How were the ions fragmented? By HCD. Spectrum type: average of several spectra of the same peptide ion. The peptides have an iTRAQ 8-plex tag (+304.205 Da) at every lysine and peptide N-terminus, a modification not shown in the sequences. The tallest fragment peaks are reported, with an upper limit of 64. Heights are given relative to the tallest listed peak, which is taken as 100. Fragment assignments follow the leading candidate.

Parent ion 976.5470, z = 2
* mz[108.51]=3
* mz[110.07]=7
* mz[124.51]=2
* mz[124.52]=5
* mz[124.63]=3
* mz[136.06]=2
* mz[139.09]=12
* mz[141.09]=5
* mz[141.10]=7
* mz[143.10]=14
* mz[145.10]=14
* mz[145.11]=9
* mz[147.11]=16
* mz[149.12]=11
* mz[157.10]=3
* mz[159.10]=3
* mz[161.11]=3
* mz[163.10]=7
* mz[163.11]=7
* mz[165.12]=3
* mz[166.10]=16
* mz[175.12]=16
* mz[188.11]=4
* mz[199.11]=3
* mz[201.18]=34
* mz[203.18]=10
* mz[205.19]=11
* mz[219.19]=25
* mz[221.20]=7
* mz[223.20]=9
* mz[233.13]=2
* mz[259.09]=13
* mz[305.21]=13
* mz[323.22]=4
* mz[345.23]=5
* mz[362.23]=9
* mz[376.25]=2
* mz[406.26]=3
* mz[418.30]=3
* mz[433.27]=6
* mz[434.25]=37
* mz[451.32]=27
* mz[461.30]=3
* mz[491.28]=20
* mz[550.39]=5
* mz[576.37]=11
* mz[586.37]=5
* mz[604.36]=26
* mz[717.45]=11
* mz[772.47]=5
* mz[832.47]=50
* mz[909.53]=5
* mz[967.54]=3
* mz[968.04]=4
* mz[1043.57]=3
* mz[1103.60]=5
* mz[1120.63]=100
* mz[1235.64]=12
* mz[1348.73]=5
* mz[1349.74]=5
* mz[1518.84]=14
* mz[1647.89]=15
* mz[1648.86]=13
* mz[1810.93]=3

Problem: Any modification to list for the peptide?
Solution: None to report.

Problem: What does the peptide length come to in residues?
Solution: The peptide is 15 residues long.

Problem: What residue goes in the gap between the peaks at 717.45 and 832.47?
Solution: gap=115.02; residue=aspartate (D); residue mass=115.03

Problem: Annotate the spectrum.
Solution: imm. H at 110.07, y1 at 175.12, intact tag at 305.21, y3 at 345.23, a1 at 406.26, b1 at 434.25, b2 at 491.28, a3 at 576.37, y5 at 586.37, b3 at 604.36, b4 at 717.45, y7 at 772.47, b5 at 832.47, y8 at 909.53, precursor-H2O++ at 967.54, precursor-NH3++ at 968.04, b7 at 1043.57, y10-NH3 at 1103.60, y10 at 1120.63, y11 at 1235.64, y12 at 1348.73, y12 isotope at 1349.74, y14 at 1518.84

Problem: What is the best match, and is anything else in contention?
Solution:
* EGLIDPNHSVQIGIR (99%)

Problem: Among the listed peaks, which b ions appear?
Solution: b1, b2, b3, b4, b5 and b7.

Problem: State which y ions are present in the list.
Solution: y1, y3, y5, y7, y8, y10, y11, y12 and y14.